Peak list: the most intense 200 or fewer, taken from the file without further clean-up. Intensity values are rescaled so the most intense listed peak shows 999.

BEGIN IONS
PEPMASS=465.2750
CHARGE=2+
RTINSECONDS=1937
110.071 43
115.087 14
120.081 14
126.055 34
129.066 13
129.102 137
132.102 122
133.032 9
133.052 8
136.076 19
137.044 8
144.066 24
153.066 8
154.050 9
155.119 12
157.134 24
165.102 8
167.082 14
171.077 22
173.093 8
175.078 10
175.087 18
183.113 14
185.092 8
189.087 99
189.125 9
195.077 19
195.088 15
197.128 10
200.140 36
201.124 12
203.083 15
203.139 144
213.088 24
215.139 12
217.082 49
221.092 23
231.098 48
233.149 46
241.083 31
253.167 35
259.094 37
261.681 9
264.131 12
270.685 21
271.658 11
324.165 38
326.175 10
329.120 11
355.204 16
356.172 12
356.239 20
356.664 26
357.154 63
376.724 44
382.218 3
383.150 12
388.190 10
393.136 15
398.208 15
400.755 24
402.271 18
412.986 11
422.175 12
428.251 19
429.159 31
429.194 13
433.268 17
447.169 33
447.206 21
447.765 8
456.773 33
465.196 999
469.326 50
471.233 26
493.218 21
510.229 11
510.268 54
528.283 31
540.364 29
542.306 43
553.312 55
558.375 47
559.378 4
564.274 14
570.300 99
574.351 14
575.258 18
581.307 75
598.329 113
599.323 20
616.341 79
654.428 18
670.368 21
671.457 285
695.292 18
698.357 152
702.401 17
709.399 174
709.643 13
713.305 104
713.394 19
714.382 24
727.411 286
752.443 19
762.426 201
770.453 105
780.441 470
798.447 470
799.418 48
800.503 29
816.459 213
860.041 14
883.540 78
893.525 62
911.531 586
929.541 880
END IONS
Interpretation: EELRAKAL
Chance of being right: 99%
Mods: none | Chemical formula: C40H72N12O13 | Theoretical neutral mass: 928.5342 Da | Error: +1.4 ppm | Matched intensity: 43% | Protein's organism: Homo sapiens
Ion assignments: 132.10 is y1, 203.14 is y2, 231.10 is a2, 241.08 is b2-H2O, 259.09 is b2, 355.20 is b6-H2O++, 356.24 is int. RAK, 400.76 is y7++, 402.27 is y4, 469.33 is int. LRAK, 510.27 is b4-H2O, 528.28 is b4, 558.38 is y5, 559.38 is y5 iso1, 581.31 is b5-H2O, 599.32 is b5, 654.43 is y6-NH3, 671.46 is y6, 709.40 is b6-H2O, 727.41 is b6, 770.45 is a7, 780.44 is b7-H2O, 798.45 is b7, 800.50 is y7, 929.54 is p

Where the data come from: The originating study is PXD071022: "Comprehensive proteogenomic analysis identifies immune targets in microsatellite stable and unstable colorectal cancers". organism=Homo sapiens. Conditions of this sample: material: primary tumor tissue (large intestine); clinical group: colorectal adenocarcinoma; extract: HLA class I peptides (W6/32 immunoprecipitation). Was there a digestion step? No, the peptides were measured without protease treatment. These spectra were measured on Orbitrap Ascend.